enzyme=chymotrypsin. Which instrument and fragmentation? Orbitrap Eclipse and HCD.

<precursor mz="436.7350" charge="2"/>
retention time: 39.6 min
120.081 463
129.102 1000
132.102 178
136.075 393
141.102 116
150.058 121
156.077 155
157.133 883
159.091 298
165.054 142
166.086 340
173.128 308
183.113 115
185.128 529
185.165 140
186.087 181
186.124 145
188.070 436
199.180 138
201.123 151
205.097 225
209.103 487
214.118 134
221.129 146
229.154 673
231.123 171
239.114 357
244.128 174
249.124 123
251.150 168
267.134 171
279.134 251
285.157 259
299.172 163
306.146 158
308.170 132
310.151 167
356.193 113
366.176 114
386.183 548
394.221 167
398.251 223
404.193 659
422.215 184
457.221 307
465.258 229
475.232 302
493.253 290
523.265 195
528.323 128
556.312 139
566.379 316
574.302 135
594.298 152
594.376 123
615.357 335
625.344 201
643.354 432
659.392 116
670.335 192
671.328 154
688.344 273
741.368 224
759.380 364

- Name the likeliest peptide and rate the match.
  IANVAHTF (prob. 99%)

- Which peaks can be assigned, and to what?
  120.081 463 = immonium F
129.102 1000 = ?
132.102 178 = ?
136.075 393 = ?
141.102 116 = ?
150.058 121 = ?
156.077 155 = ?
157.133 883 = a2
159.091 298 = ?
165.054 142 = ?
166.086 340 = y1
173.128 308 = ?
183.113 115 = ?
185.128 529 = b2
185.165 140 = ?
186.087 181 = ?
186.124 145 = ?
188.070 436 = ?
199.180 138 = ?
201.123 151 = ?
205.097 225 = ?
209.103 487 = ?
214.118 134 = ?
221.129 146 = ?
229.154 673 = ?
231.123 171 = ?
239.114 357 = ?
244.128 174 = ?
249.124 123 = y2-H2O
251.150 168 = ?
267.134 171 = y2
279.134 251 = ?
285.157 259 = internal ANV
299.172 163 = b3
306.146 158 = ?
308.170 132 = internal VAH
310.151 167 = internal AHT
356.193 113 = internal ANVA
366.176 114 = ?
386.183 548 = y3-H2O
394.221 167 = ?
398.251 223 = ?
404.193 659 = y3
422.215 184 = internal NVAH
457.221 307 = y4-H2O
465.258 229 = ?
475.232 302 = y4
493.253 290 = ?
523.265 195 = ?
528.323 128 = ?
556.312 139 = ?
566.379 316 = ?
574.302 135 = y5
594.298 152 = ?
594.376 123 = ?
615.357 335 = ?
625.344 201 = ?
643.354 432 = ?
659.392 116 = ?
670.335 192 = y6-H2O
671.328 154 = ?
688.344 273 = y6
741.368 224 = y7-H2O
759.380 364 = y7

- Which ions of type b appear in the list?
  b2 and b3.